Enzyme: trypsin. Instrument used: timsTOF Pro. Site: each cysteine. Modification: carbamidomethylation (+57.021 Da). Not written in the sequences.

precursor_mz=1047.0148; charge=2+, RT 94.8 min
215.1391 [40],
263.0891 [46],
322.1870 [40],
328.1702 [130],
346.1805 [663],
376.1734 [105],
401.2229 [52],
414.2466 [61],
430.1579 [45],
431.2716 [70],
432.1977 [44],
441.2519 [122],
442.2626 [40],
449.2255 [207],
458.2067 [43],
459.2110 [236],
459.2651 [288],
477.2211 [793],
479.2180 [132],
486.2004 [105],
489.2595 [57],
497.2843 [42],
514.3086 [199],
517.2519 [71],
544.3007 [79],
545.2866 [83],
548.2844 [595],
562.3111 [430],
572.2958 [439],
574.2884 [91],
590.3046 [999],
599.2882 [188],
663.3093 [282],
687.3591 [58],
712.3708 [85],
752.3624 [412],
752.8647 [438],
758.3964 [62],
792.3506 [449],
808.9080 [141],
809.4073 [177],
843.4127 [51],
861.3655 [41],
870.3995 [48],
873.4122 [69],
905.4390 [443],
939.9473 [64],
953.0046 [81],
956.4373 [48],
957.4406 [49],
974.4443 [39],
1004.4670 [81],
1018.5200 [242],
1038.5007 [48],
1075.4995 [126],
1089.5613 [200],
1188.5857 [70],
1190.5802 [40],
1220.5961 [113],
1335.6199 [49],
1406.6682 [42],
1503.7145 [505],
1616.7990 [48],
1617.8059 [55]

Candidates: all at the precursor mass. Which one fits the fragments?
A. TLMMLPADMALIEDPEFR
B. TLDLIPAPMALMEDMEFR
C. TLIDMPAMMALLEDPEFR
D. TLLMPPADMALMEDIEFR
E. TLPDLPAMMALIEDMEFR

The answer is A.

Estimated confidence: secure
Assignments: 215.14 -> b2, 263.09 -> internal-MM, 322.19 -> y2, 328.17 -> b3-H2O, 346.18 -> b3, 376.17 -> internal-LMM, 449.23 -> a4, 459.21 -> b4-H2O, 477.22 -> b4, 486.20 -> internal-PADMA, 489.26 -> internal-LMML, 545.29 -> y9^2+, 548.28 -> y4, 562.31 -> a5, 572.30 -> b5-H2O, 590.30 -> b5, 599.29 -> internal-PADMAL, 663.31 -> y5, 687.36 -> b6, 752.36 -> y13^2+, 752.86 -> y13^2+ iso1, 758.40 -> b7, 792.35 -> y6, 808.91 -> y14^2+, 809.41 -> y14^2+ iso1, 873.41 -> b8, 905.44 -> y7, 939.95 -> y16^2+, 1004.47 -> b9, 1018.52 -> y8, 1038.50 -> precursor-NH3^2+, 1075.50 -> b10, 1089.56 -> y9, 1188.59 -> b11, 1220.60 -> y10, 1335.62 -> y11, 1406.67 -> y12, 1503.71 -> y13, 1616.80 -> y14, 1617.81 -> y14 iso1